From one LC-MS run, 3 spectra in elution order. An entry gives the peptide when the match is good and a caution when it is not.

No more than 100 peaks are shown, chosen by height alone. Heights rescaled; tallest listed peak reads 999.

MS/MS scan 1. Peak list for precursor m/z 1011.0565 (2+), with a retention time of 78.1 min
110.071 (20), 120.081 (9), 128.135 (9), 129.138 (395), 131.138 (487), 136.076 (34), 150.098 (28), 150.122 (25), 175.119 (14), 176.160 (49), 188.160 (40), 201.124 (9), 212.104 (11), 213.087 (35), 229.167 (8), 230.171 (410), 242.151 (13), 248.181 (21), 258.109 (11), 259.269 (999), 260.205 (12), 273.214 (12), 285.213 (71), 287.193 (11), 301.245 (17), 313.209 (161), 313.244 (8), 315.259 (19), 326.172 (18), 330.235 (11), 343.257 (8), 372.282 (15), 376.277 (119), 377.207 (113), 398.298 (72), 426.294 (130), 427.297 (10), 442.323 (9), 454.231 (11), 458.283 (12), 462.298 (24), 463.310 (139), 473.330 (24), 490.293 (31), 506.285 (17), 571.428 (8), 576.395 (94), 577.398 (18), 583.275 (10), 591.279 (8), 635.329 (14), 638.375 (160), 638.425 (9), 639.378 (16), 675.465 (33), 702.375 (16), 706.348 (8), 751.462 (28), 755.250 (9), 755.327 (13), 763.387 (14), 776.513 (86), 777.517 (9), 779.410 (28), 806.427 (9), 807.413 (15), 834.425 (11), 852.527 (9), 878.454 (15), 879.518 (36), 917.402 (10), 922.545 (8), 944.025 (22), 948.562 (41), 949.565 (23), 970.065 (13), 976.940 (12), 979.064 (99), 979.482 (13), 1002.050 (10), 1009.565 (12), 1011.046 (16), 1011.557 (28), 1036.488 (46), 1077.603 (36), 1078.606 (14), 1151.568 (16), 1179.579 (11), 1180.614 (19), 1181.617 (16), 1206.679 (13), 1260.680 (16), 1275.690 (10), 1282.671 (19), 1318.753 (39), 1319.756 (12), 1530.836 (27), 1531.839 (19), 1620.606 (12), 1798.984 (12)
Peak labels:
  376.277 y(1) +K[TMT6plex]
  463.310 y(2) +S
  576.395 y(3) +L
  675.465 y(4) +V
  776.513 y(5) +T
  948.562 y(7) +GD
  1077.603 y(8) +E
  1318.753 y(10) +LQ
  1530.836 y(12) +PD
  377.207 b(1) +[TMT6plex]-M[Oxidation]
  490.293 b(2) +L
  702.375 b(4) +PD
  426.294 b(2)-64
  638.375 b(4)-64
  751.462 b(5)-64
  879.518 b(6)-64
  1180.614 b(9)-64
  462.298 a(2)
  1002.050 precursor-17(2+)
  326.172 internal LPD
  454.231 internal PDLQ
  583.275 internal PDLQE
  230.171 cleaved tag
  128.135 tag reporter
  129.138 tag reporter
  131.138 tag reporter
  427.297 b(2)-64 M+1
  577.398 y(3) M+1
  639.378 b(4)-64 M+1
  777.517 y(5) M+1
  949.565 y(7) M+1
  1078.606 y(8) M+1
  1181.617 b(9)-64 M+1
  1319.756 y(10) M+1
  1531.839 y(12) M+1
Top candidate: [TMT6plex]-M[Oxidation]LPDLQEGDTVLSK[TMT6plex] via the M+1 peak, firm, 99%
Modified residues: a TMT 6/10/11-plex tag on the N-terminus, oxidation on M1 and a TMT 6/10/11-plex tag on K14; Bonds covered: 10 of 13; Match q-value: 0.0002; Source protein: DNA topoisomerase 1 (topA, P39814); Residues: 432-445

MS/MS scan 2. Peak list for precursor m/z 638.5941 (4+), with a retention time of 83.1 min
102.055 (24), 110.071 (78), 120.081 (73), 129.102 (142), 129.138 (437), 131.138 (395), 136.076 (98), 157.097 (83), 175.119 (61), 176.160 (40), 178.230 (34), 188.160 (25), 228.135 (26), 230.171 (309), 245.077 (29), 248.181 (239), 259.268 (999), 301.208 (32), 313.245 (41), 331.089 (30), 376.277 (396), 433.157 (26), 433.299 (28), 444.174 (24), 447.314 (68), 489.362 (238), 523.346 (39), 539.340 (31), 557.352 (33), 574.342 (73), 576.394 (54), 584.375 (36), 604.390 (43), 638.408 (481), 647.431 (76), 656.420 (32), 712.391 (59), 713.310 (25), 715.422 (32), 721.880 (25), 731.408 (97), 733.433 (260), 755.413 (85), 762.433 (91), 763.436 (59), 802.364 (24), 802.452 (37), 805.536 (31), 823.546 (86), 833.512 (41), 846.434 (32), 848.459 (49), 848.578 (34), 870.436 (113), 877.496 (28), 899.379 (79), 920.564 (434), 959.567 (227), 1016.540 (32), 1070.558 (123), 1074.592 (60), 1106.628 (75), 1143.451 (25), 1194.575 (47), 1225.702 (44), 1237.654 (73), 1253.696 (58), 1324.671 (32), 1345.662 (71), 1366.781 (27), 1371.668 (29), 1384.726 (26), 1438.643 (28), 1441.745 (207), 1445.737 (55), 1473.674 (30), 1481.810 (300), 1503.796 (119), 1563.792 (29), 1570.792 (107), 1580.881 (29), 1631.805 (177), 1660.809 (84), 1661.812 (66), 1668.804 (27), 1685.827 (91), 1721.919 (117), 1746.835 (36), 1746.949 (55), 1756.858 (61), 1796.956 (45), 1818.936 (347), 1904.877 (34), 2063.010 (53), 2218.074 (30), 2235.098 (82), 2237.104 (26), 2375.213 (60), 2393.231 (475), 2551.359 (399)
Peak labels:
  376.277 y(1) +K[TMT6plex]
  489.362 y(2) +L
  604.390 y(3) +D
  733.433 y(4) +E
  1746.835 y(13)
  301.208 b(1) +[TMT6plex]-A
  805.536 b(3) +FK[TMT6plex]
  1818.936 b(12)
  2063.010 b(14) +ED
  715.422 y(4)-18
  959.567 b(5)-17
  2551.359 precursor
  102.055 imm. E
  120.081 imm. F
  230.171 cleaved tag
  129.138 tag reporter
  131.138 tag reporter
Top candidate: [TMT6plex]-AFK[TMT6plex]NGEFIDVTNEDLK[TMT6plex] plus an aluminium ion in place of three protons (+23.958 Da), site not determined, tentative, 40%; else other, tentative, 60%

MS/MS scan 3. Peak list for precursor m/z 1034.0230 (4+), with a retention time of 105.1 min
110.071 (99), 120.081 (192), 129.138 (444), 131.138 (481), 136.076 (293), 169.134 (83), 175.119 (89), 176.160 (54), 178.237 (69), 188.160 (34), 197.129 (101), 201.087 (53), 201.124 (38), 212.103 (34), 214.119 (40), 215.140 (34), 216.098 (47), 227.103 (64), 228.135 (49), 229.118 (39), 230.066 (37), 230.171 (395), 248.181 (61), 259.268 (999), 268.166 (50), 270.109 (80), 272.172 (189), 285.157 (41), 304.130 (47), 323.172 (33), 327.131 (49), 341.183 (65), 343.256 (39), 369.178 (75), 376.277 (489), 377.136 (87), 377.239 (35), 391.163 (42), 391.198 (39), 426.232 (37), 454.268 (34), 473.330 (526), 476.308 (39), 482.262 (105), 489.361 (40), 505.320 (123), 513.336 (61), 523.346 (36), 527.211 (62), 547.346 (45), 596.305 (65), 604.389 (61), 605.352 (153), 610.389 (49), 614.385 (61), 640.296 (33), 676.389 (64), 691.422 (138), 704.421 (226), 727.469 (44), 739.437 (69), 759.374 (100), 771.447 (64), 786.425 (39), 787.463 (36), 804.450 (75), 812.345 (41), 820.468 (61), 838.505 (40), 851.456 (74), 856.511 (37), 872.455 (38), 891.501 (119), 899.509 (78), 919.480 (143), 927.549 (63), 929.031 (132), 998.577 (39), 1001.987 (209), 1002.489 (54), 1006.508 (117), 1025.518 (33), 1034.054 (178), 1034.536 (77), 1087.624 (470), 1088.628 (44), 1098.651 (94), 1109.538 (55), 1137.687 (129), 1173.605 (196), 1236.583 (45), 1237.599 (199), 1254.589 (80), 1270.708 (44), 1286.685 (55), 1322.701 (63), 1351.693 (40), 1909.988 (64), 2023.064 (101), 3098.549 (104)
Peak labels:
  376.277 y(1) +K[TMT6plex]
  505.320 y(2) +E
  604.389 y(3) +V
  691.422 y(4) +S
  820.468 y(5) +E
  891.501 y(6) +A
  1087.624 y(8) +PV
  851.456 y(14)(2+)
  343.256 b(1) +[TMT6plex]-L
  547.346 b(3) +GF
  676.389 b(4) +E
  804.450 b(5) +Q
  919.480 b(6) +N[Deamidated]
  1006.508 b(7) +S
  1254.589 b(9) +M[Oxidation]T
  1236.583 b(9)-18
  268.166 internal PVA
  120.081 imm. F
  136.076 imm. Y
  230.171 cleaved tag
  129.138 tag reporter
  131.138 tag reporter
  1088.628 y(8) M+1
Top candidate: [TMT6plex]-LGFEQN[Deamidated]SM[Oxidation]TYGTYASYSAVISDAELVPVAESVEK[TMT6plex] via the M+2 peak, good, 90%
Modified residues: a TMT 6/10/11-plex tag on the N-terminus, deamidation on N6, oxidation on M8 and a TMT 6/10/11-plex tag on K34; Bonds covered: 15 of 33; Source protein: Uncharacterized peptidase YqhT (yqhT, P54518); Residues: 90-123

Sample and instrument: Source organism: Bacillus subtilis PY79. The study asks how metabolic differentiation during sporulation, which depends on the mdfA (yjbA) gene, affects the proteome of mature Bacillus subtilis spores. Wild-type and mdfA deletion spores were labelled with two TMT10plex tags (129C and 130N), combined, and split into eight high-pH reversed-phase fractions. Cleavage enzyme: trypsin. Instrument: Orbitrap Fusion.